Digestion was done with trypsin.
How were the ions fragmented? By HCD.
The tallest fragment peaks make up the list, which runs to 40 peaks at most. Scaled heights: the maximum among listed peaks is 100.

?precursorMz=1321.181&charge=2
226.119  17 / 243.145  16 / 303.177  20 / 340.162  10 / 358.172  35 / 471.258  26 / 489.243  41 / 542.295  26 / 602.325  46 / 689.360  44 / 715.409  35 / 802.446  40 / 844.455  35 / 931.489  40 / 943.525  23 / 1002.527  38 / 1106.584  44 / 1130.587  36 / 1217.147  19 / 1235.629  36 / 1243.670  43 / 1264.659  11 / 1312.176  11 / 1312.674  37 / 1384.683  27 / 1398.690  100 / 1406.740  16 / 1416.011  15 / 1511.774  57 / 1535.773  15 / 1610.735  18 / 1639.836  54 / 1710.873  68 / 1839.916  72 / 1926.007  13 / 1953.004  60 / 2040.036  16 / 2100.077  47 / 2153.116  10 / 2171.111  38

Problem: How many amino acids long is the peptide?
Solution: Length: 22 residues.

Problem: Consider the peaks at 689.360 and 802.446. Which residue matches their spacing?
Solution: The gap is 113.086, which matches leucine or isoleucine (L/I), residue mass 113.084.

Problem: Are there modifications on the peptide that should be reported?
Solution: No.

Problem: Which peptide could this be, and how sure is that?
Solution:
- NKDIAFLEAQIYEYVEILGEQR 0.99

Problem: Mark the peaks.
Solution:
m/z 1398.690: y11
m/z 1839.916: y15
m/z 1710.873: y14
m/z 1953.004: y16
m/z 1511.774: y12
m/z 1639.836: y13
m/z 2100.077: y17
m/z 602.325: y5
m/z 1106.584: y9
m/z 689.360: b6
m/z 1243.670: b11
m/z 489.243: y4
m/z 802.446: b7
m/z 931.489: b8
m/z 2171.111: y18
m/z 1002.527: b9
m/z 1312.674: precursor-17^2
m/z 1235.629: y10
m/z 1130.587: b10
m/z 715.409: y6
m/z 844.455: y7
m/z 358.172: b3
m/z 471.258: b4
m/z 542.295: b5
m/z 943.525: y8
m/z 303.177: y2
m/z 226.119: b2-17
m/z 1406.740: b12
m/z 243.145: b2
m/z 2040.036: b17
m/z 1535.773: b13
m/z 1312.176: precursor-18^2
m/z 340.162: b3-18
m/z 2153.116: b18

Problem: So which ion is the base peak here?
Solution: You are looking at y11 at m/z 1398.690, which corresponds to the last 11 residues (YEYVEILGEQR), charge 1+.

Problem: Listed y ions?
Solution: y2, y4, y5, y6, y7, y8, y9, y10, y11, y12, y13, y14, y15, y16, y17 and y18.